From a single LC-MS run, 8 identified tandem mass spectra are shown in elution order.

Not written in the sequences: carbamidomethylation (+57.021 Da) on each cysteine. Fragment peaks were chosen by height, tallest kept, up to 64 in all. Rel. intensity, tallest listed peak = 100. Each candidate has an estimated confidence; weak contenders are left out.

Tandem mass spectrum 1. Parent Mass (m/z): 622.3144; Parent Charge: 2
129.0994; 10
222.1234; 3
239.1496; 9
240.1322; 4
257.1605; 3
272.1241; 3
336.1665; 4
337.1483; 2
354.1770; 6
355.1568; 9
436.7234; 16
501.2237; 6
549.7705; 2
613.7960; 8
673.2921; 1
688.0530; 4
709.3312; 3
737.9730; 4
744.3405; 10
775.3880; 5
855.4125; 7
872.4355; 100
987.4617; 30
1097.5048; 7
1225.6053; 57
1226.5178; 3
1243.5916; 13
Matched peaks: 775.3880 y6, 872.4355 y7, 436.7234 y7++, 987.4617 y8, 257.1605 b2, 1097.5048 b9, 855.4125 y7-NH3, 549.7705 y9-NH3++, 239.1496 b2-H2O, 240.1322 b2-NH3, 354.1770 b3-H2O, 355.1568 b3-NH3, 613.7960 p-NH3++, 501.2237 int. PCSR
Likeliest peptide: QKDPCSRPQK
Confidence: 0.90

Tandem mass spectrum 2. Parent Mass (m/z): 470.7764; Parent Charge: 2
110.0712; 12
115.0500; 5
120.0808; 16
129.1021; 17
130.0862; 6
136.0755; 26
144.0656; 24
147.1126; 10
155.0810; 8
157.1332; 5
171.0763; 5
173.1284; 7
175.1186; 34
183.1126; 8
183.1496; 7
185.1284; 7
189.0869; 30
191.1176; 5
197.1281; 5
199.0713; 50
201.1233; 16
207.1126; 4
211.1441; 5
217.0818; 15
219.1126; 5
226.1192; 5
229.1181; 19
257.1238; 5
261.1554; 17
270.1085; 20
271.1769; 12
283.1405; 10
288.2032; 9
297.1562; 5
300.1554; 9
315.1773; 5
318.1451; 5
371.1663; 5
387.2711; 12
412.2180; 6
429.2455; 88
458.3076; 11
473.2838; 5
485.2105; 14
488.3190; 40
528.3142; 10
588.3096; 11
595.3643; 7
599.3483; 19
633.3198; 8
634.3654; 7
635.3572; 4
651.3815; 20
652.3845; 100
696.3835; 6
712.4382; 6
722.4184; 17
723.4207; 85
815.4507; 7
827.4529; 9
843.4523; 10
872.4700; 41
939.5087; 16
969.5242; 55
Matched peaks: 147.1126 y1, 261.1554 y2, 429.2455 y4, 528.3142 y5, 599.3483 y6, 712.4382 y7, 229.1181 b2, 129.1021 y1-H2O, 130.0862 y1-NH3, 412.2180 y4-NH3, 201.1233 a2
Likeliest peptide: IDIAVPANK
Confidence: 0.99

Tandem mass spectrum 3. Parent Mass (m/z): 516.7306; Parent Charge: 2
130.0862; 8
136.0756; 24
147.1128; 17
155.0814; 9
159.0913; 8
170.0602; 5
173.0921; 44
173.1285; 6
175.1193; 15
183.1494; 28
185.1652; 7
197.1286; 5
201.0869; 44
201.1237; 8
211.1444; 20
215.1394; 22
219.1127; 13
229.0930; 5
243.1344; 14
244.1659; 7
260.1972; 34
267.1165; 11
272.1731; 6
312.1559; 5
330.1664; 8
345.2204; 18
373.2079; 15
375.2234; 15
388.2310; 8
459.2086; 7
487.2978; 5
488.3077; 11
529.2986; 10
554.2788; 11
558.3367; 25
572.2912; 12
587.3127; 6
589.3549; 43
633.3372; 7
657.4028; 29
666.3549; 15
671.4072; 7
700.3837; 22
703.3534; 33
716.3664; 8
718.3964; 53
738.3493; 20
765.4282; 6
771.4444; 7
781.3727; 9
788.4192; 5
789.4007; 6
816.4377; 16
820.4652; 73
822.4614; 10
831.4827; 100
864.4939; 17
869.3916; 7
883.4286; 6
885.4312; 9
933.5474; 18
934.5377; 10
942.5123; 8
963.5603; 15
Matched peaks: 147.1128 y1, 373.2079 y3, 738.3493 y6, 869.3916 y7, 130.0862 y1-NH3, 267.1165 a2, 136.0756 immonium Y
Likeliest peptide: YMMSFPEK
Confidence: 0.90
Apparently also in the isolation window: IENNLVVVHGPDLK [z=3] - 243.1344 b2, 260.1972 y2, 375.2234 y3, 529.2986 y5, 666.3549 y6, 765.4282 y7, 864.4939 y8, 963.5603 y9

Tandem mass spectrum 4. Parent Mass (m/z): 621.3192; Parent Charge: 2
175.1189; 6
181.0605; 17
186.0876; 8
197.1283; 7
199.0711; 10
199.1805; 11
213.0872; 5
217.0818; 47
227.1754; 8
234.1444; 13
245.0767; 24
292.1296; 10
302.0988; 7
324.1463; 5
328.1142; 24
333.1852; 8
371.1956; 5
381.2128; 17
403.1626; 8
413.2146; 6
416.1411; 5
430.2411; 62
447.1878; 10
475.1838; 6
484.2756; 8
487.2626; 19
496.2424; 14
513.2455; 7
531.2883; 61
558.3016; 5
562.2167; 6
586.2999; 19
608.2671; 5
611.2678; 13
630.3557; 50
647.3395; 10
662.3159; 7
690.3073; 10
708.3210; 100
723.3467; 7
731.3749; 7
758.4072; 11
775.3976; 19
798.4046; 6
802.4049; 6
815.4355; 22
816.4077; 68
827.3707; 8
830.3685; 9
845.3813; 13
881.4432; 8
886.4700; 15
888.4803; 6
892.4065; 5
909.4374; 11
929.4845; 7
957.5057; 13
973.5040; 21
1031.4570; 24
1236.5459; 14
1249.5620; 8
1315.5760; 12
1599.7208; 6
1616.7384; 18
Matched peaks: 175.1189 y1, 816.4077 y7, 929.4845 y8, 798.4046 y7-H2O
Likeliest peptide: ASGPLPNLGEMR
Confidence: 0.90

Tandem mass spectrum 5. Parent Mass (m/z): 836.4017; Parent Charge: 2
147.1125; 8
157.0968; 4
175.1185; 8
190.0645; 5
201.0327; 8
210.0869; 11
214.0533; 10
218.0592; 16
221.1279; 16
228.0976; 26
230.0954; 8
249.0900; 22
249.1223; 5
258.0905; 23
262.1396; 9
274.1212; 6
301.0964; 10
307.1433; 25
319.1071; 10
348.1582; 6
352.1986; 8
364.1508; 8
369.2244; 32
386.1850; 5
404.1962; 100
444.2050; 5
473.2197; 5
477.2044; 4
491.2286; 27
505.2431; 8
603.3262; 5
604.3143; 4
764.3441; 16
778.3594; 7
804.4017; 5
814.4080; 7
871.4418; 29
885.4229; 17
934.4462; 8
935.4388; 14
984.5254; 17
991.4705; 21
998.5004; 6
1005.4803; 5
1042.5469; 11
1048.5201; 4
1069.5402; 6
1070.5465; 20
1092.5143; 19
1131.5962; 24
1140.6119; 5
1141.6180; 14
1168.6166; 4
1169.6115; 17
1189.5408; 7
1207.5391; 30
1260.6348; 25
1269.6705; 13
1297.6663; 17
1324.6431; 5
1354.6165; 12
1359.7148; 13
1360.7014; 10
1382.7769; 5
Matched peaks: 175.1185 y1, 369.2244 y3, 603.3262 y5, 935.4388 y8, 1048.5201 y9, 1324.6431 y11, 249.0900 b2, 348.1582 b3, 477.2044 b4, 352.1986 y3-NH3, 871.4418 y8-CH4SO, 984.5254 y9-CH4SO, 1131.5962 y10-CH4SO, 1260.6348 y11-CH4SO, 804.4017 p-CH4SO++
Likeliest peptide: TM[Oxidation]VEFLGQM[Oxidation]AYPPR
Confidence: 0.90
Apparently also in the isolation window: GCTFDTGGICLSPCK [z=2] - 147.1125 y1, 218.0592 b2, 307.1433 y2, 319.1071 b3, 404.1962 y3, 491.2286 y4, 604.3143 y5, 764.3441 y6, 934.4462 y8, 991.4705 y9, 1092.5143 y10, 1207.5391 y11, 1354.6165 y12

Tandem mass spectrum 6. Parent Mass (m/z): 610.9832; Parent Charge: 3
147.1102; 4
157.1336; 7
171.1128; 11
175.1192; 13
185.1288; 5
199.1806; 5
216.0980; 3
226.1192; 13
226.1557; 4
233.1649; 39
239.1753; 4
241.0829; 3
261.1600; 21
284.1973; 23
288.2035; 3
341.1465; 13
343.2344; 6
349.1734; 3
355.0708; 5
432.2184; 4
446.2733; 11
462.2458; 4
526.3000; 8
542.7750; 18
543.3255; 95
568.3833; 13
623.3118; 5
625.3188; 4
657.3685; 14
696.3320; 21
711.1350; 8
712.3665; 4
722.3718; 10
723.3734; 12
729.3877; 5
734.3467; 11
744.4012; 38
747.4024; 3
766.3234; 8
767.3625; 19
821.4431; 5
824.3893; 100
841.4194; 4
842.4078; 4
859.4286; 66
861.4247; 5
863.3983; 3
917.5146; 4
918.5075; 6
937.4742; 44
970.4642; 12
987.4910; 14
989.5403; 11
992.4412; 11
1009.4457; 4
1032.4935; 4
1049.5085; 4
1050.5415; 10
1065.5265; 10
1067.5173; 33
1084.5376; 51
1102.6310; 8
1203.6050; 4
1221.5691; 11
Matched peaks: 175.1192 y1, 288.2035 y2, 446.2733 y4, 543.3255 y5, 657.3685 y6, 744.4012 y7, 859.4286 y8, 987.4910 y9, 1084.5376 y10, 542.7750 y10++, 261.1600 b2, 747.4024 b7, 526.3000 y5-NH3, 841.4194 y8-H2O, 842.4078 y8-NH3, 970.4642 y9-NH3, 1067.5173 y10-NH3, 729.3877 b7-H2O, 233.1649 a2, 171.1128 int. LG, 216.0980 int. TN, 226.1192 int. PQ, 284.1973 int. LLG, 341.1465 int. PQD
Likeliest peptide: FLLGTTNPQDSNPGTIR
Confidence: 0.99
Apparently also in the isolation window: SHHFEQLEVPYLSDK [z=3] - 349.1734 y3, 625.3188 y5, 722.3718 y6, 766.3234 b6, 821.4431 y7

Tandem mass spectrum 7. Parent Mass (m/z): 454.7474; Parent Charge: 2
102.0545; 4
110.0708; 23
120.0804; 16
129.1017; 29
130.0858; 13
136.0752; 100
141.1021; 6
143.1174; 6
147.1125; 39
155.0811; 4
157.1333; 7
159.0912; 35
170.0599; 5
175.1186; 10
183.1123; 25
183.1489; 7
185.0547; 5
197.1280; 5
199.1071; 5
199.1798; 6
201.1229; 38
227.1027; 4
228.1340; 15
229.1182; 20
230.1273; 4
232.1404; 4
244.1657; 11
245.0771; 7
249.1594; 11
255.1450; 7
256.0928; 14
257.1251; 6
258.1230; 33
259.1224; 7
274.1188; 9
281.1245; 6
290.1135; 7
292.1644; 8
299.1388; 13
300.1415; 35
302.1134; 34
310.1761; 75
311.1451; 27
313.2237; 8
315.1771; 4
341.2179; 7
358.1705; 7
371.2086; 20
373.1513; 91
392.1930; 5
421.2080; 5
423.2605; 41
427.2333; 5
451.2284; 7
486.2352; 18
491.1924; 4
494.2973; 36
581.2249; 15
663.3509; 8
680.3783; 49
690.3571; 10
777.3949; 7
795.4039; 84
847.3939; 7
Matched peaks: 147.1125 y1, 310.1761 y2, 423.2605 y3, 494.2973 y4, 680.3783 y5, 795.4039 y6, 229.1182 b2, 486.2352 b4, 129.1017 y1-H2O, 130.0858 y1-NH3, 292.1644 y2-H2O, 663.3509 y5-NH3, 777.3949 y6-H2O, 201.1229 a2, 230.1273 int. WA-CO, 258.1230 int. WA, 274.1188 int. DW-CO, 302.1134 int. DW, 371.2086 int. WAL, 373.1513 int. DWA, 136.0752 immonium Y, 159.0912 immonium W
Likeliest peptide: IDWALYK
Confidence: 0.99

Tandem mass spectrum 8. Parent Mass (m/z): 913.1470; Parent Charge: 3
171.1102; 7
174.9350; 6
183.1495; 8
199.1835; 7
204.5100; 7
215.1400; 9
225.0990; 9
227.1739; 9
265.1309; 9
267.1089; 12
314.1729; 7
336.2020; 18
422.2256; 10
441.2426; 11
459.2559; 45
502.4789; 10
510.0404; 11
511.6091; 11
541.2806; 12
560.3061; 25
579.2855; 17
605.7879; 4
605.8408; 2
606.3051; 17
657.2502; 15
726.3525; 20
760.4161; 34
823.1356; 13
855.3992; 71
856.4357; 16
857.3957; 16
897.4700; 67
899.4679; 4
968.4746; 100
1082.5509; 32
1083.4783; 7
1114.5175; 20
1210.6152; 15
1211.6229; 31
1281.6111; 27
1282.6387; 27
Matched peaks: 459.2559 y4, 560.3061 y5, 760.4161 y7, 897.4700 y8, 336.2020 b3, 579.2855 b5, 726.3525 b6, 855.3992 b7, 968.4746 b8, 541.2806 b9++, 1210.6152 b10, 441.2426 y4-H2O, 215.1400 int. TI, 225.0990 int. HS, 227.1739 int. II, 267.1089 int. HE
Likeliest peptide: VVHENFEIIEALMTTIHSITPSQK
Confidence: 0.90

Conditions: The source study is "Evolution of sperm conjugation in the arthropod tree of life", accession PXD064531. Peptides were produced with trypsin as the protease. Acquisition instrument: Orbitrap Fusion Lumos.